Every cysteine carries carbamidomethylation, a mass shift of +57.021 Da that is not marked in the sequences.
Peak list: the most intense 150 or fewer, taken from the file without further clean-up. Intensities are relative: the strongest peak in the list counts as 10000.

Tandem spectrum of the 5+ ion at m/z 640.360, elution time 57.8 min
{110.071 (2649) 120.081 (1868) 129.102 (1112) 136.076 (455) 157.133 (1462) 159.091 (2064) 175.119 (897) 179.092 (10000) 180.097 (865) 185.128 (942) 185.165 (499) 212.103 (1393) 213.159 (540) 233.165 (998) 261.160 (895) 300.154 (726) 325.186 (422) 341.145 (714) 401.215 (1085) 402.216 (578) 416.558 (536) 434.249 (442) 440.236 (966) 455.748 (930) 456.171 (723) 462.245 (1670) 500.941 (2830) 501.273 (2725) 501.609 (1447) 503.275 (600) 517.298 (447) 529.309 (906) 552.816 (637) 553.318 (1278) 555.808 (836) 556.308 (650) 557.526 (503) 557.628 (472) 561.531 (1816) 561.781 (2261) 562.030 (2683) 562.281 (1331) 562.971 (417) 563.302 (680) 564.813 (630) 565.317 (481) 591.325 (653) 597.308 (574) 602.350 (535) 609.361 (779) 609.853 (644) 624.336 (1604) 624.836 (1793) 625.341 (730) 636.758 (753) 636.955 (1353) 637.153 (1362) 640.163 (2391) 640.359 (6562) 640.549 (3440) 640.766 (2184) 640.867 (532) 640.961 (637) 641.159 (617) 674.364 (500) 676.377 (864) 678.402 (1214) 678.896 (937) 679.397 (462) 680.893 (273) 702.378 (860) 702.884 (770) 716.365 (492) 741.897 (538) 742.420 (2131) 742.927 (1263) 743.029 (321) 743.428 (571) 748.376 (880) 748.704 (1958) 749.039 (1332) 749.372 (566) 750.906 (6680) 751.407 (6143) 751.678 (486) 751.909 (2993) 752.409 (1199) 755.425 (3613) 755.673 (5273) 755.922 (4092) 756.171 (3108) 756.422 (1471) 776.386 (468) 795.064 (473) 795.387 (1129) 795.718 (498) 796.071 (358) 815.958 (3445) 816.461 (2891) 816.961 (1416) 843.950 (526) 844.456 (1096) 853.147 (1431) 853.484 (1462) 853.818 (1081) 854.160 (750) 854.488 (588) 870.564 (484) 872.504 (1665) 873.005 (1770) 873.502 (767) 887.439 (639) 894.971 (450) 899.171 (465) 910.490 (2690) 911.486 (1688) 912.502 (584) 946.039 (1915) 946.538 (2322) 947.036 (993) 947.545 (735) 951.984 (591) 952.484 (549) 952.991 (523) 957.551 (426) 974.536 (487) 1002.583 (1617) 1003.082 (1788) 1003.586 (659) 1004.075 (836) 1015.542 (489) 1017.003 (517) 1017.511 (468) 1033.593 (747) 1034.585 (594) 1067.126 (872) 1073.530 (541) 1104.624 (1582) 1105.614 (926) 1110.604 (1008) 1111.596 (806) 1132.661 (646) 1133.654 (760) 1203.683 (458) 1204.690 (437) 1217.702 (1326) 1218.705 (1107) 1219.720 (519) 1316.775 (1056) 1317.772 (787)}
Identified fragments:
- 175.119: y1
- 440.236: y3
- 553.318: y4
- 678.402: y11 2+
- 742.420: y12 2+
- 815.958: y13 2+
- 872.504: y14 2+
- 946.039: y15 2+
- 1002.583: y16 2+
- 853.147: y21 3+
- 974.536: y25 3+
- 1104.624: b19-NH3 2+
- 636.758: parent-H2O 5+
- 636.955: parent-NH3 5+
- 640.359: parent 5+
- 212.103: int PGG
- 325.186: int PGGL
- 462.245: int PGGLH
- 110.071: imm H
- 120.081: imm F
- 136.076: imm Y
- 637.153: parent-NH3 5+ isotope
- 742.927: y12 2+ isotope
- 743.428: y12 2+ 2nd isotope
- 816.461: y13 2+ isotope
- 816.961: y13 2+ 2nd isotope
- 853.484: y21 3+ isotope
- 853.818: y21 3+ 2nd isotope
- 873.005: y14 2+ isotope
- 873.502: y14 2+ 2nd isotope
- 946.538: y15 2+ isotope
- 947.036: y15 2+ 2nd isotope
- 947.545: y15 2+ 3rd isotope
- 1003.082: y16 2+ isotope
- 1003.586: y16 2+ 2nd isotope
Peptide call: [Acetyl]-HPGGLHPDNVKLFLFQLLRGLSYIHQR
Confidence in the match: 85%
Other candidates: none in contention
Elemental formula: C149H229N43O36 | Explained intensity: 28% | Cleavages seen: 11 of 26 | Protein: Cyclin-dependent kinase 14 (CDK14, O94921) | Location: 224-250 | Measured neutral mass: 3196.764 Da

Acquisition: The sample is from Homo sapiens. Peptides were generated by digestion with trypsin. Fragmentation type: HCD.